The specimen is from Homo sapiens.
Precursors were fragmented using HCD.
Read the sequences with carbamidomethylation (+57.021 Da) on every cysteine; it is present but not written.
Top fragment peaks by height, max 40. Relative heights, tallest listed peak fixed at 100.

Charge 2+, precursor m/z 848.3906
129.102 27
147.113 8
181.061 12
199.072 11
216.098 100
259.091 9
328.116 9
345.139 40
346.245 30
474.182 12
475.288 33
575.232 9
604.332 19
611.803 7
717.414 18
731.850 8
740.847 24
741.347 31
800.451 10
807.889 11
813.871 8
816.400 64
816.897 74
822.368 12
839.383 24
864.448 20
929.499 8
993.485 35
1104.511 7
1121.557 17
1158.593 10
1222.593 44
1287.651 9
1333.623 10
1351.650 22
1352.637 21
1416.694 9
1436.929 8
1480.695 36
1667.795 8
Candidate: SQEETQEM(+15.99)LEEAKK, very strong, 99%
Molecular formula: C68H114N18O30S
Theoretical neutral mass: 1694.7669 Da
Precursor error: -0.1 ppm
Matched intensity: 75%
From protein: Prefoldin subunit 4 (PFDN4, Q9NQP4)
Protein positions: 79-92
Taxon: Homo sapiens
Order not shown by the fragments: S1-Q2, A12-K13
Ions assigned:
y1: 147.113
y3: 346.245
y4: 475.288
y5: 604.332
y6: 717.414
y7: 864.448
y8: 993.485
y9: 1121.557
y10: 1222.593
y10++: 611.803
y11: 1351.650
y12: 1480.695
y12++: 740.847
b2: 216.098
b3: 345.139
b4: 474.182
b5: 575.232
y1-H2O: 129.102
y7-CH4SO: 800.451
y8-CH4SO: 929.499
y9-NH3: 1104.511
y10-CH4SO: 1158.593
y11-CH4SO: 1287.651
y11-H2O: 1333.623
y12-CH4SO: 1416.694
y12-H2O++: 731.850
b2-NH3: 199.072
b3-NH3: 328.116
parent-H2O++: 839.383
int(EE): 259.091
y12++ M+1: 741.347